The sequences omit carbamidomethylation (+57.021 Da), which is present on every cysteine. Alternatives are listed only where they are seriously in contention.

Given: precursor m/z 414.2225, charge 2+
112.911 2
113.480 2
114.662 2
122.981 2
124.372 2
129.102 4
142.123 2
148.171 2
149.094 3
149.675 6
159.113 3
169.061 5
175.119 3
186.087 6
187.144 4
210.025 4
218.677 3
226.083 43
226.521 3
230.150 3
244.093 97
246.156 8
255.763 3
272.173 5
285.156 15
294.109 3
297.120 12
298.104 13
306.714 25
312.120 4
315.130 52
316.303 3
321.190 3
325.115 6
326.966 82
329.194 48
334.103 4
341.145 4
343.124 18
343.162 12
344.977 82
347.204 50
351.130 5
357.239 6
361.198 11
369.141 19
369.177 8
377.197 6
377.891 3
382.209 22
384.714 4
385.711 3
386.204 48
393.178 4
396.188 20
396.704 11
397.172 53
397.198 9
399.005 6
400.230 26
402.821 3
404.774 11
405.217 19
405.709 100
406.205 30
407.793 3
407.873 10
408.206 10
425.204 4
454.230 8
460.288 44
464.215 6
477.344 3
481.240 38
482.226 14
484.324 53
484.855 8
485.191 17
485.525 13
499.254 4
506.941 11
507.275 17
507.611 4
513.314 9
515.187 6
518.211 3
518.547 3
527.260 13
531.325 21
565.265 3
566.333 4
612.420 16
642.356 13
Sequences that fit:
1) EGQIAGPR	99%
Calculated mass: 826.4297 Da; Cleavages seen: 6 of 7; Order not shown by the fragments: E1-G2
Assigned peaks:
prec-NH3^2+ 405.709
b3 315.130
y3 329.194
b5-H2O 481.240
y4 400.230
prec-H2O^2+ 405.217
b5-NH3 482.226
b3-NH3 298.104
b3-H2O 297.120
y5 513.314
y2 272.173
b2-H2O 169.061
b5 499.254
y6^2+ 321.190
y1 175.119

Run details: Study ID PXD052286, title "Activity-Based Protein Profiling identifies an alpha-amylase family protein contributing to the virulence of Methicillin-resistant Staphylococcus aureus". Species of origin: Staphylococcus aureus. Sample details: strain: USA300 JE2; material: cells; medium: tryptic soy agar with 100 mM MgCl2; time: 24 h growth; extract: streptavidin enrichment of probe-labelled proteins. The sample was digested using trypsin. Setup: LTQ Orbitrap, CID.